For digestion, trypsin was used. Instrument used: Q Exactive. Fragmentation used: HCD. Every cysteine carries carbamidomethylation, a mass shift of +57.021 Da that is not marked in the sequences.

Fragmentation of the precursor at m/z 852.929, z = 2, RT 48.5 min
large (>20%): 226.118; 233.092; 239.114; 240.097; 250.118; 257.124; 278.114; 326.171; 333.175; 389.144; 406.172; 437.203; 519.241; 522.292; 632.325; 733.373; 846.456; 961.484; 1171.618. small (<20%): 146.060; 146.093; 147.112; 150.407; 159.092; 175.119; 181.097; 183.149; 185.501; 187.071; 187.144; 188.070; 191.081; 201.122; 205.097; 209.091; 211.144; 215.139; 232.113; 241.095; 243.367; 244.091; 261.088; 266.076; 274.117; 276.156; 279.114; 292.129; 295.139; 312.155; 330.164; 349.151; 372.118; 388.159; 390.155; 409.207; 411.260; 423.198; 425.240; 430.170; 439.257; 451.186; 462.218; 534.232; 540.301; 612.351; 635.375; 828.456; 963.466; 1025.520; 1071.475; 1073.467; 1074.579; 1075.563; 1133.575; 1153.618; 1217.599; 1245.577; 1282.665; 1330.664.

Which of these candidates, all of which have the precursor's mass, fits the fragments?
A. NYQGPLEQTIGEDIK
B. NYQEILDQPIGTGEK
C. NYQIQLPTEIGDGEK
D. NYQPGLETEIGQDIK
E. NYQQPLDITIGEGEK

Choice E, NYQQPLDITIGEGEK.

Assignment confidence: firm
Peak labels:
- y11, 1171.618
- internal-PLD, 326.171
- a2, 250.118
- b3, 406.172
- y5, 519.241
- y7, 733.373
- y6, 632.325
- y9, 961.484
- b2, 278.114
- internal-QQ, 257.124
- y3, 333.175
- y8, 846.456
- b3-NH3, 389.144
- internal-QP, 226.118
- y1, 147.112
- internal-PL-CO, 183.149
- internal-YQ, 292.129
- y12-NH3, 1282.665
- internal-PLDIT, 540.301
- b3-H2O, 388.159
- internal-GE, 187.071
- internal-PLDI, 439.257
- b2-NH3, 261.088
- y11-H2O, 1153.618
- internal-DIT-H2O, 312.155
- internal-IT, 215.139
- y4, 462.218
- y10, 1074.579
- y8-H2O, 828.456
- b4, 534.232
- internal-PL, 211.144
- internal-GEG, 244.091
- internal-IT-CO, 187.144
- y2, 276.156
- internal-DIT, 330.164